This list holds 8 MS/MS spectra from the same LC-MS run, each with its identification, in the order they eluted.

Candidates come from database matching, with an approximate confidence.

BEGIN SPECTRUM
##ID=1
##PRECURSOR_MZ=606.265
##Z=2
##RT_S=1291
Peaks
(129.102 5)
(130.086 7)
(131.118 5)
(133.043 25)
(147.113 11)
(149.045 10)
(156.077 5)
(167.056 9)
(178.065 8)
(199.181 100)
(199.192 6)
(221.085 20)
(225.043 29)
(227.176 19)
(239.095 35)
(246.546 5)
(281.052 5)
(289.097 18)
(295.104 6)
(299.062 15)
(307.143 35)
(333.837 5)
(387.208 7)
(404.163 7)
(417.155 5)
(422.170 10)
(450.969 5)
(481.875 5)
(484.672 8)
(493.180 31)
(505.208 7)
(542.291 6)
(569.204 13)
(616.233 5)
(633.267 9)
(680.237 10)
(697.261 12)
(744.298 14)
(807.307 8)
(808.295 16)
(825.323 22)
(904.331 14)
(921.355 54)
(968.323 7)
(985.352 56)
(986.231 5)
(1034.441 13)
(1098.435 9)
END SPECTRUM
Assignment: IIC[Carbamidomethyl]QQM[Oxidation]DC[Carbamidomethyl]K, 0.99
Mods: carbamidomethylation on C3, oxidation on M6 and carbamidomethylation on C8
Taxon: Entamoeba histolytica
Order not shown by the fragments: none
Labelled peaks:
- 129.102: y_1-H2O
- 130.086: y_1-NH3
- 133.043: imm. C(cam)
- 147.113: y_1
- 199.181: a_2
- 227.176: b_2
- 289.097: int C[Carbamidomethyl]Q
- 307.143: y_2
- 387.208: b_3
- 404.163: y_3-H2O
- 417.155: int C[Carbamidomethyl]QQ
- 422.170: y_3
- 484.672: y_7-NH3²⁺
- 493.180: y_7²⁺
- 505.208: y_4-CH4SO
- 569.204: y_4
- 633.267: y_5-CH4SO
- 680.237: y_5-NH3
- 697.261: y_5
- 807.307: y_6-H2O
- 808.295: y_6-NH3
- 825.323: y_6
- 921.355: y_7-CH4SO
- 968.323: y_7-NH3
- 985.352: y_7
- 1034.441: y_8-CH4SO
- 1098.435: y_8

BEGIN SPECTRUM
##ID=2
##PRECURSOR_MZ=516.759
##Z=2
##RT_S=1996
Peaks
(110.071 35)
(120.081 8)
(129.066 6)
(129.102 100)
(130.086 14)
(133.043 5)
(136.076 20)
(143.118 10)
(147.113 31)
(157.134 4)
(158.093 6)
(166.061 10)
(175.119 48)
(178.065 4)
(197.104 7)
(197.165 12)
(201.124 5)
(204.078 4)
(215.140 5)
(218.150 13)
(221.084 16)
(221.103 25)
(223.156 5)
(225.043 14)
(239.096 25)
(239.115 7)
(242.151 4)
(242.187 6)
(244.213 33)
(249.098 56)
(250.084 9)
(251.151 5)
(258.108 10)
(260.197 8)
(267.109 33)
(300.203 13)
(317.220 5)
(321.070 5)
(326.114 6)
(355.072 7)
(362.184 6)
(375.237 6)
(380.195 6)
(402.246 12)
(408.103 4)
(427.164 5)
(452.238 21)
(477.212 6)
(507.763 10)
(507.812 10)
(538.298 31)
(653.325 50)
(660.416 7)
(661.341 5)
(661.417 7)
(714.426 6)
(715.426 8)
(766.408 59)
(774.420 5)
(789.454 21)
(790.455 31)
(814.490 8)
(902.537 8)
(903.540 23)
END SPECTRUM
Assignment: EHIDYTVR, 0.99
Mods: none
Taxon: Entamoeba histolytica
Order not shown by the fragments: T6-V7
Labelled peaks:
- 110.071: imm. H
- 136.076: imm. Y
- 158.093: y_1-NH3
- 175.119: y_1
- 201.124: int TV
- 223.156: int HI-CO
- 239.115: a_2
- 249.098: b_2-H2O
- 251.151: int HI
- 267.109: b_2
- 362.184: b_3-H2O
- 375.237: y_3
- 380.195: b_3
- 452.238: y_7²⁺
- 477.212: b_4-H2O
- 538.298: y_4
- 653.325: y_5
- 766.408: y_6

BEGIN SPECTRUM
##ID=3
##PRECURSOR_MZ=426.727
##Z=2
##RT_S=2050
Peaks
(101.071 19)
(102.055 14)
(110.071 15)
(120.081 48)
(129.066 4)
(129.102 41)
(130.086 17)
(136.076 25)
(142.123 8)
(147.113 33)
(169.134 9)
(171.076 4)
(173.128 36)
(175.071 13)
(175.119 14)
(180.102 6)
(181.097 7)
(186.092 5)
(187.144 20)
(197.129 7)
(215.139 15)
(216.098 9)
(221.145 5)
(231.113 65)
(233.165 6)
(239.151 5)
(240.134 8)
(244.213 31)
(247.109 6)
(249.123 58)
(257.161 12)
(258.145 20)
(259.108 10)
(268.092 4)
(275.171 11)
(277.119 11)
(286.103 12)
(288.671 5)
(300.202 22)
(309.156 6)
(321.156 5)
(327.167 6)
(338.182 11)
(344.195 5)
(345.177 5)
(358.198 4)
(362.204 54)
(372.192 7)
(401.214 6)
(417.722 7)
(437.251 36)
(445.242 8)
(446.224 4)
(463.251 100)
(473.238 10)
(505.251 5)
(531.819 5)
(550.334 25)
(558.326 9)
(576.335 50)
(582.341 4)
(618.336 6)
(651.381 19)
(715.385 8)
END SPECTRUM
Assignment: EFLTSQK, 0.99
Mods: none
Taxon: Entamoeba histolytica
Order not shown by the fragments: E1-F2
Labelled peaks:
- 101.071: imm. Q
- 102.055: a_1
- 120.081: imm. F
- 129.102: y_1-H2O
- 130.086: y_1-NH3
- 147.113: y_1
- 187.144: int LT-CO
- 197.129: int LT-H2O
- 215.139: int LT
- 216.098: int SQ
- 249.123: a_2
- 257.161: y_2-H2O
- 258.145: y_2-NH3
- 259.108: b_2-H2O
- 275.171: y_2
- 277.119: b_2
- 288.671: y_5²⁺
- 344.195: y_3-H2O
- 345.177: y_3-NH3
- 362.204: y_3
- 372.192: b_3-H2O
- 417.722: p-H2O²⁺
- 445.242: y_4-H2O
- 446.224: y_4-NH3
- 463.251: y_4
- 473.238: b_4-H2O
- 558.326: y_5-H2O
- 576.335: y_5

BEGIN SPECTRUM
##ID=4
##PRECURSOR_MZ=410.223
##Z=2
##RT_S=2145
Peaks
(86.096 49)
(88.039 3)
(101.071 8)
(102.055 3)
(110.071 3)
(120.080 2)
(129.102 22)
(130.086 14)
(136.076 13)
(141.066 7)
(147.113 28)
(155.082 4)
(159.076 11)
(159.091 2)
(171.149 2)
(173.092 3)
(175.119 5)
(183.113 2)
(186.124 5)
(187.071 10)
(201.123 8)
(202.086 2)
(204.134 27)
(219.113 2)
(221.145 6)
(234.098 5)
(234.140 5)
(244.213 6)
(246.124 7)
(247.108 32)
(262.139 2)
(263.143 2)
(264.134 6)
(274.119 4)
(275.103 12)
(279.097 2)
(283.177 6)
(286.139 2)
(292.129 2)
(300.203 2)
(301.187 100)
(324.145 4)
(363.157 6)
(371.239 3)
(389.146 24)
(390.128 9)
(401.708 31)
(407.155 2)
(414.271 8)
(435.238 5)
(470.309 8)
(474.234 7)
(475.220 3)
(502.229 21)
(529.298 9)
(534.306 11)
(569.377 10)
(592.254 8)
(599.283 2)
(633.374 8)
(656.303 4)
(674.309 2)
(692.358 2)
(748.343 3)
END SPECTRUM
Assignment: GEVVM[Oxidation]IR, 0.95
Mods: oxidation on M5
Taxon: Entamoeba histolytica
Order not shown by the fragments: G1-E2, M5-I6
Labelled peaks:
- 86.096: imm. L/I
- 102.055: imm. E
- 159.076: a_2
- 175.119: y_1
- 187.071: b_2
- 286.139: b_3
- 371.239: y_3-CH4SO
- 401.708: p-NH3²⁺
- 435.238: y_3
- 470.309: y_4-CH4SO
- 475.220: int EVVM[Oxidation]
- 534.306: y_4
- 569.377: y_5-CH4SO
- 633.374: y_5
Another precursor seems to contribute: QYDIPGK, 2+, precursor 410.71. Ions: y_1 147.113, y_2 204.134, b_2 292.129, y_3 301.187, b_3 407.155, y_4 414.271, y_5 529.298, y_6 692.358

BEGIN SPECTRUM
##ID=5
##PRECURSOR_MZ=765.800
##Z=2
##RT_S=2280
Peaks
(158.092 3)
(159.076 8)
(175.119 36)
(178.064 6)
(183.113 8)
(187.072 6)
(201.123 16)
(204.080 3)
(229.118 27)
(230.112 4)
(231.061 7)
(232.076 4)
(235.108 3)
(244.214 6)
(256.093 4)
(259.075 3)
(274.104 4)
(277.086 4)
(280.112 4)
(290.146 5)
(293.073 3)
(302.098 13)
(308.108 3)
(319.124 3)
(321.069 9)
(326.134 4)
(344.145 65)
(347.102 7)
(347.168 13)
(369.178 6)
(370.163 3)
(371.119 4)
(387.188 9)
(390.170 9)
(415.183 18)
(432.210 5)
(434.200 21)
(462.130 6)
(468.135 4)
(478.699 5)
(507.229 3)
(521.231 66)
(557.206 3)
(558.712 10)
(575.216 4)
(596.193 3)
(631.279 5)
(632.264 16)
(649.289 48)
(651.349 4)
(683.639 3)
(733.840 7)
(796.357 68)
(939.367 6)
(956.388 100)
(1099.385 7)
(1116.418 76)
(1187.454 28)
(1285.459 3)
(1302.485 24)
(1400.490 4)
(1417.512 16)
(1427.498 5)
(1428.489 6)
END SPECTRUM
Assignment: LDDAC[Carbamidomethyl]C[Carbamidomethyl]FQSSGDR, 0.99
Mods: carbamidomethylation on C5 and carbamidomethylation on C6
Taxon: Entamoeba histolytica
Order not shown by the fragments: none
Labelled peaks:
- 158.092: y_1-NH3
- 159.076: int DA-CO
- 175.119: y_1
- 187.072: int DA
- 201.123: a_2
- 204.080: int AC[Carbamidomethyl]-CO
- 229.118: b_2
- 231.061: int DD
- 232.076: int AC[Carbamidomethyl]
- 280.112: int C[Carbamidomethyl]F-CO
- 290.146: y_2
- 293.073: int C[Carbamidomethyl]C[Carbamidomethyl]-CO
- 302.098: int DDA
- 308.108: int C[Carbamidomethyl]F
- 321.069: int C[Carbamidomethyl]C[Carbamidomethyl]
- 326.134: b_3-H2O
- 344.145: b_3
- 347.102: int DAC[Carbamidomethyl]
- 347.168: y_3
- 387.188: a_4
- 390.170: y_7-NH3²⁺
- 415.183: b_4
- 434.200: y_4
- 462.130: int DDAC[Carbamidomethyl]
- 468.135: int C[Carbamidomethyl]C[Carbamidomethyl]F
- 478.699: y_8²⁺
- 521.231: y_5
- 557.206: b_5-H2O
- 558.712: y_9²⁺
- 575.216: b_5
- 596.193: int C[Carbamidomethyl]C[Carbamidomethyl]FQ
- 631.279: y_6-H2O
- 632.264: y_6-NH3
- 649.289: y_6
- 796.357: y_7
- 939.367: y_8-NH3
- 956.388: y_8
- 1099.385: y_9-NH3
- 1116.418: y_9
- 1187.454: y_10
- 1285.459: y_11-NH3
- 1302.485: y_11
- 1400.490: y_12-NH3
- 1417.512: y_12

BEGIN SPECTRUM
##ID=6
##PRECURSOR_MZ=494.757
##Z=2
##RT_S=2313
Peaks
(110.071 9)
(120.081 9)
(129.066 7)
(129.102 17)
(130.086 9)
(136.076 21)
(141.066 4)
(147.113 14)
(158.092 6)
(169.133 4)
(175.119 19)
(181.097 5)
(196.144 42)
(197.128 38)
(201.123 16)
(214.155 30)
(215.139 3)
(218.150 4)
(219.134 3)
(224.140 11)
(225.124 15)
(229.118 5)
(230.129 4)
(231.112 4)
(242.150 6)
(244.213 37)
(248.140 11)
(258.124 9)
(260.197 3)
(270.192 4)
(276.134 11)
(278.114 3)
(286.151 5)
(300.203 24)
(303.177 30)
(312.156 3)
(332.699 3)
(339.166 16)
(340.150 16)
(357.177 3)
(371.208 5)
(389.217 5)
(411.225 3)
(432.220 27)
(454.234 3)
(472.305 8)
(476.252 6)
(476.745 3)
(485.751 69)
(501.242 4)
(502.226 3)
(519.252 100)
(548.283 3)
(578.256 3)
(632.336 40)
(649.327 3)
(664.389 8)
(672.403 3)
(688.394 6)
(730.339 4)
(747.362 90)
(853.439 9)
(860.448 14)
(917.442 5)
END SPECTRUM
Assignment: QLDLSEGAR, 0.99
Mods: none
Taxon: Entamoeba histolytica
Order not shown by the fragments: G7-A8
Labelled peaks:
- 129.066: int GA
- 158.092: y_1-NH3
- 175.119: y_1
- 201.123: int LS
- 214.155: a_2
- 224.140: b_2-H2O
- 225.124: b_2-NH3
- 229.118: int LD
- 242.150: b_2
- 286.151: y_3-NH3
- 303.177: y_3
- 339.166: b_3-H2O
- 340.150: b_3-NH3
- 357.177: b_3
- 432.220: y_4
- 485.751: p-H2O²⁺
- 501.242: y_5-H2O
- 502.226: y_5-NH3
- 519.252: y_5
- 632.336: y_6
- 730.339: y_7-NH3
- 747.362: y_7
- 860.448: y_8

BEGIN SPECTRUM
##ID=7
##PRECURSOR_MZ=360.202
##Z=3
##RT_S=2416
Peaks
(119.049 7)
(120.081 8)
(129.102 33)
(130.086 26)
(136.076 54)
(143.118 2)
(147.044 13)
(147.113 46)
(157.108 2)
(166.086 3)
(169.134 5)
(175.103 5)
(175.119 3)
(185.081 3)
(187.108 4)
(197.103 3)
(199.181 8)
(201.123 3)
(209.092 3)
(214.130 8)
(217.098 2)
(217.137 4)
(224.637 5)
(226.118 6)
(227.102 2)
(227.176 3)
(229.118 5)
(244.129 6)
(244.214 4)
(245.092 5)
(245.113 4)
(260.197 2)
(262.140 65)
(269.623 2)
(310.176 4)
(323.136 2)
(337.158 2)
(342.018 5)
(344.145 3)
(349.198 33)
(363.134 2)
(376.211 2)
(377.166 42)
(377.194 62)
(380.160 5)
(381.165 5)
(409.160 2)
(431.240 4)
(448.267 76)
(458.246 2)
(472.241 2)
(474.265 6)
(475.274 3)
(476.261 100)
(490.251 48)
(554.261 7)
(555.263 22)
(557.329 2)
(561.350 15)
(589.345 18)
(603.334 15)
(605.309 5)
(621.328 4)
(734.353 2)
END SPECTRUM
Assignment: RGYVIIDDK, 0.99
Mods: none
Order not shown by the fragments: R1-G2
Labelled peaks:
- 129.102: y_1-H2O
- 130.086: y_1-NH3
- 136.076: imm. Y
- 147.113: y_1
- 197.103: b_2-NH3
- 199.181: int II-CO
- 201.123: int ID-CO
- 214.130: b_2
- 227.176: int II
- 229.118: int ID
- 244.129: y_2-H2O
- 245.113: y_2-NH3
- 262.140: y_2
- 344.145: int IDD
- 349.198: a_3
- 377.166: y_3
- 377.194: b_3
- 448.267: a_4
- 458.246: b_4-H2O
- 472.241: y_4-H2O
- 476.261: b_4
- 490.251: y_4
- 561.350: a_5
- 589.345: b_5
- 603.334: y_5

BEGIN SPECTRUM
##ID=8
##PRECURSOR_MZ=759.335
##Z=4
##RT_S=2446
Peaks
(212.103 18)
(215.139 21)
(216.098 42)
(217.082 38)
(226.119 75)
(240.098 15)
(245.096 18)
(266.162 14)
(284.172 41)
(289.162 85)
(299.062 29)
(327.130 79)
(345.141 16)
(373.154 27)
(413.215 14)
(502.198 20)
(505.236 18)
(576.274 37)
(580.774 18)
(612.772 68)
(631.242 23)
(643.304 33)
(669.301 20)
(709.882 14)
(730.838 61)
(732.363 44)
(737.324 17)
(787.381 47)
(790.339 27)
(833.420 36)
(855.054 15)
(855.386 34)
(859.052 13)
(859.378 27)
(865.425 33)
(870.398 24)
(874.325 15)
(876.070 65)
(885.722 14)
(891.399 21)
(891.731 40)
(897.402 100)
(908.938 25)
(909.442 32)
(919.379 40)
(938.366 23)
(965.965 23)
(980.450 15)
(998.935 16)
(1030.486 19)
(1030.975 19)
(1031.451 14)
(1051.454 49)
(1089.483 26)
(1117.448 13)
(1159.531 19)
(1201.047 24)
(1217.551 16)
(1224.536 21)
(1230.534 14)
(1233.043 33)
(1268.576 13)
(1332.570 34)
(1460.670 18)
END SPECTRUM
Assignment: DTQPQM[Oxidation]EEENSGVIKDQGIEM[Oxidation]TEEHK, 0.99
Mods: oxidation on M6 and oxidation on M21
Taxon: Entamoeba histolytica
Order not shown by the fragments: D1-T2, P4-Q5, G12-V13, G18-I19, T22-E23, H25-K26
Labelled peaks:
- 217.082: b_2
- 266.162: y_2-H2O
- 284.172: y_2
- 327.130: b_3-H2O
- 345.141: b_3
- 373.154: int PQM[Oxidation]
- 413.215: y_3
- 502.198: int PQM[Oxidation]E
- 631.242: int PQM[Oxidation]EE
- 643.304: y_5
- 730.838: y_12²⁺
- 787.381: y_13²⁺
- 790.339: y_6
- 833.420: y_15-CH4SO²⁺
- 855.386: y_7-CH4SO
- 865.425: y_15²⁺
- 897.402: y_23³⁺
- 908.938: y_16²⁺
- 909.442: y_16²⁺ iso1
- 919.379: y_7
- 965.965: y_17²⁺
- 1030.486: y_18²⁺
- 1089.483: y_9
- 1159.531: y_20²⁺
- 1201.047: y_21-CH4SO²⁺
- 1217.551: y_10
- 1224.536: y_21-NH3²⁺
- 1233.043: y_21²⁺
- 1268.576: y_11-CH4SO
- 1332.570: y_11
- 1460.670: y_12

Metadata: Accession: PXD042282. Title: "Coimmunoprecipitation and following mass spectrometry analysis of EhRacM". The specimen is from Entamoeba histolytica HM-1:IMSS. Experimental condition: strain: HM-1:IMSS; material: trophozoites; genotype: empty vector (pEhEx-HA mock); treatment: DSP crosslinking; medium: BIS medium; extract: anti-HA co-immunoprecipitation eluate. Digest: trypsin. Instrument | Orbitrap Fusion Lumos.